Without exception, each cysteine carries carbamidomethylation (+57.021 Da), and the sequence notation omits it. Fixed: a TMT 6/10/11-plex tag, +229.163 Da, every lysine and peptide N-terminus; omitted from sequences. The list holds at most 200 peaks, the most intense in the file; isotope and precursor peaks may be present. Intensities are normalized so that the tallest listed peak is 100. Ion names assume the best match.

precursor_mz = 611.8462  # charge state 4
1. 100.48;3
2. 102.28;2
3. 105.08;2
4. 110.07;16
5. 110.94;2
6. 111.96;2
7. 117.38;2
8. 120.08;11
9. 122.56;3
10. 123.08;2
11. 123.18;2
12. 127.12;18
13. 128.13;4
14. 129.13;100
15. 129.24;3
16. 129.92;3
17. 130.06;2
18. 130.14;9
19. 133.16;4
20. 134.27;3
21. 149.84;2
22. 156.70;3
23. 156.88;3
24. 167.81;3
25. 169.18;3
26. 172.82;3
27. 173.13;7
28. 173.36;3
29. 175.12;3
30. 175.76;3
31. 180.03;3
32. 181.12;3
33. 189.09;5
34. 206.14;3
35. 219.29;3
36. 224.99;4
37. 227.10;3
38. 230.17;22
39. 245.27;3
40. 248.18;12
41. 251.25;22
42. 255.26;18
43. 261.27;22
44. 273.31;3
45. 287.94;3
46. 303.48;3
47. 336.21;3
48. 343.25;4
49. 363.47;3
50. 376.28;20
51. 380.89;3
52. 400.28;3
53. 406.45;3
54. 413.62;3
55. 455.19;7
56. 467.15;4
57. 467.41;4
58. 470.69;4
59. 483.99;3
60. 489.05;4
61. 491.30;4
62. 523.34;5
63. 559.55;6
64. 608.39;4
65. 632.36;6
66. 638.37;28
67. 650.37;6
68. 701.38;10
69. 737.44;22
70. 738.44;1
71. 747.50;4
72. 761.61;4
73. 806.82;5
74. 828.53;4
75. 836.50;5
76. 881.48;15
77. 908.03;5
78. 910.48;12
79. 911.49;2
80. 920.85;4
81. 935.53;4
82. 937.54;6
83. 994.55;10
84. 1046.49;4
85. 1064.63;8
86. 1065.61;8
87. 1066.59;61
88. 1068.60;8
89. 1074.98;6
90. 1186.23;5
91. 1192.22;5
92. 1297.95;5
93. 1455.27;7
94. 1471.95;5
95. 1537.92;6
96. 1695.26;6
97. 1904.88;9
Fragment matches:
| m/z | ion |
|---|---|
| 376.28 | y1 +K |
| 491.30 | y2 +D |
| 638.37 | y3 +F |
| 737.44 | y4 +V |
| 836.50 | y5 +V |
| 937.54 | y6 +T |
| 701.38 | y17+++ |
| 343.25 | b1 +L |
| 400.28 | b2 +G |
| 110.07 | H immonium |
| 120.08 | F immonium |
| 230.17 | cleaved tag |
| 127.12 | tag reporter |
| 128.13 | tag reporter |
| 129.13 | tag reporter |
| 130.14 | tag reporter |
| 738.44 | y4 isotope |
Call: LGTSIADISPWHTVVFDK
Confidence in the match: probable, 90%
PTMs: only the fixed ones | Calculated monoisotopic mass: 2443.3517 Da | Intensity explained: 38% | Backbone bonds with an ion: 8 of 17 | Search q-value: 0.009 | From protein: Putative C1q domain containing protein MgC1q21 (MgC1q21, F0V458) | Observed mass: 2443.356 Da | Stretches of unproven order: T3-H12

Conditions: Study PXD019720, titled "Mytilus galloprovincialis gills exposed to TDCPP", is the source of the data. organism=Mytilus galloprovincialis. Proteins were digested with trypsin. Tandem mass spectra were obtained on LTQ Orbitrap Elite.